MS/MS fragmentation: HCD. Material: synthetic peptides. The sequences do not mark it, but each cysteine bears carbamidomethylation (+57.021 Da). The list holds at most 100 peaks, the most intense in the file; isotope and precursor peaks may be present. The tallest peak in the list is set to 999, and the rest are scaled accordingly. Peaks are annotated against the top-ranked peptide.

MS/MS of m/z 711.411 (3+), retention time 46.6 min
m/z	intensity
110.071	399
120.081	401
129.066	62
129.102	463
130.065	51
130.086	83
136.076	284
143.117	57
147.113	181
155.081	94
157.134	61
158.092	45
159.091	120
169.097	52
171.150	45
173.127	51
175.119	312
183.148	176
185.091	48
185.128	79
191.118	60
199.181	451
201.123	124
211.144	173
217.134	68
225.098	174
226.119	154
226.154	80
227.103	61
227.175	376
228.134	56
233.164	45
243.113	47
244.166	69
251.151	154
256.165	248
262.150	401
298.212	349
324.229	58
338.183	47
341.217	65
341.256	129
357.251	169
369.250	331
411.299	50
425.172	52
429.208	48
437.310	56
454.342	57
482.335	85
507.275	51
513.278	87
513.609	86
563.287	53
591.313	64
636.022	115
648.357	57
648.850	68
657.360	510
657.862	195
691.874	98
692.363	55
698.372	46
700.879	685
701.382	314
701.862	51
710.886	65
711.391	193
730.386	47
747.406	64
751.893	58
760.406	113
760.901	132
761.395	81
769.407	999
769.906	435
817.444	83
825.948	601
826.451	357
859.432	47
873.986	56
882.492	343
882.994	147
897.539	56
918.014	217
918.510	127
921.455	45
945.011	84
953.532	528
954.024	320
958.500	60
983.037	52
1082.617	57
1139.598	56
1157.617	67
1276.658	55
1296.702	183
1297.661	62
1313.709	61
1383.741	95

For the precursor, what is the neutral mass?
2131.211 Da [(m/z − 1.00728) × 3].

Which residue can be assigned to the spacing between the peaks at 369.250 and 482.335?
The spacing of 113.085 matches leucine or isoleucine (L/I), whose residue mass is 113.084.

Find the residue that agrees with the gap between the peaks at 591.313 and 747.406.
The peaks are 156.093 apart, matching arginine (R) with residue mass 156.101.

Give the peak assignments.
110.071 is H immonium, 157.134 is LA-CO internal, 158.092 is y1-NH3, 173.127 is LS-CO internal, 175.119 is y1, 185.091 is SP internal, 185.128 is LA internal, 199.181 is a2, 201.123 is LS internal, 225.098 is HS internal, 226.119 is PQ internal, 227.175 is b2, 251.151 is LH internal, 256.165 is LAA internal, 262.150 is y2, 298.212 is b3, 338.183 is LHS internal, 341.217 is QLV internal, 341.256 is a4, 369.250 is b4, 454.342 is a5, 482.335 is b5, 591.313 is y5, 636.022 is y17³⁺, 648.357 is y11-H2O²⁺, 648.850 is y11-NH3²⁺, 657.360 is y11²⁺, 657.862 is y11²⁺ M+1, 691.874 is y12-H2O²⁺, 692.363 is y12-NH3²⁺, 700.879 is y12²⁺, 701.382 is y12²⁺ M+1, 730.386 is y6-NH3, 747.406 is y6, 760.406 is y13-H2O²⁺, 760.901 is y13-NH3²⁺, 769.407 is y13²⁺, 769.906 is y13²⁺ M+1, 817.444 is y14-NH3²⁺, 825.948 is y14²⁺, 826.451 is y14²⁺ M+1, 859.432 is y7-NH3, 873.986 is y15-NH3²⁺, 882.492 is y15²⁺, 882.994 is y15²⁺ M+1, 918.014 is y16²⁺, 918.510 is y16²⁺ M+1, 945.011 is y17-NH3²⁺, 953.532 is y17²⁺, 958.500 is y8-NH3, 1296.702 is y11-NH3, 1313.709 is y11, 1383.741 is y12-NH3

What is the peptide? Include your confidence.
LLAALLHSPQLVERLSESR, near certain, 99%